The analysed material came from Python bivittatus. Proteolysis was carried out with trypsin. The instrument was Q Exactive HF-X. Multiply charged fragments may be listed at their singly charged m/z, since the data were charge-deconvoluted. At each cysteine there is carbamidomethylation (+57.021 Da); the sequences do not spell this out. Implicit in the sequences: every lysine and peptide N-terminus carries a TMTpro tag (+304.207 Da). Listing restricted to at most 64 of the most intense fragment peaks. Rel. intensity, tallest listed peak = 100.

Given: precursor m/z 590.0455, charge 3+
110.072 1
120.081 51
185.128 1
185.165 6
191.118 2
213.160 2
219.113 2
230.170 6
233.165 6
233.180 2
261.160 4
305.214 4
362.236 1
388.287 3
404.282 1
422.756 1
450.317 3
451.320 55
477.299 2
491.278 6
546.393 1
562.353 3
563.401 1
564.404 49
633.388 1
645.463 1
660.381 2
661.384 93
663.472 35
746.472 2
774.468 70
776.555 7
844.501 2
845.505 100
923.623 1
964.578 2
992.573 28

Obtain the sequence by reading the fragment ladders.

Neutral precursor mass: 1767.115 Da, from m/z 590.0455 at charge 3+.

y series | from C-terminus | start H2O + H+ (19.018):
y1 451.320: +432.302 = K(+304.21)
y2 564.404: +113.084 = L/I
y3 663.472: +99.068 = V
y4 776.555: +113.083 = L/I
y5 923.623: +147.068 = F
How far from the last y ion to MH+? 844.50 = a gap (residues unknown)

From the N-terminus, the b series, with one proton (1.007) as its origin:
b1 362.236: +361.229 = G with the terminal +304.21
b2 491.278: +129.042 = E
b4 661.384: +170.106 = tentatively A + V, or G + L/I, order unknown
b5 774.468: +113.084 = L/I
b6 845.505: +71.037 = A
b7 992.573: +147.068 = F

So far the sequence reads GE<170.106>LAFLVLK, with masses in place of the unread parts. Each L may be isoleucine.

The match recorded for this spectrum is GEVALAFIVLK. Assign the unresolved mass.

VA weighs 170.106, for the gap of 170.106.
Peptide mass: 1767.116 Da (calculated).

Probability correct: 0.99
Identified fragments:
- imm(F), 120.081
- int(AL), 185.128
- int(IV-CO), 185.165
- int(AF-CO), 191.118
- int(IV), 213.160
- int(AF), 219.113
- int(FI-CO), 233.165
- int(FI), 261.160
- tag ion, 305.214
- b1, 362.236
- y1, 451.320
- b2, 491.278
- y2-H2O, 546.393
- a3, 562.353
- y2, 564.404
- a4, 633.388
- y3-H2O, 645.463
- b4, 661.384
- y3, 663.472
- a5, 746.472
- b5, 774.468
- y4, 776.555
- b6, 845.505
- y5, 923.623
- a7, 964.578
- b7, 992.573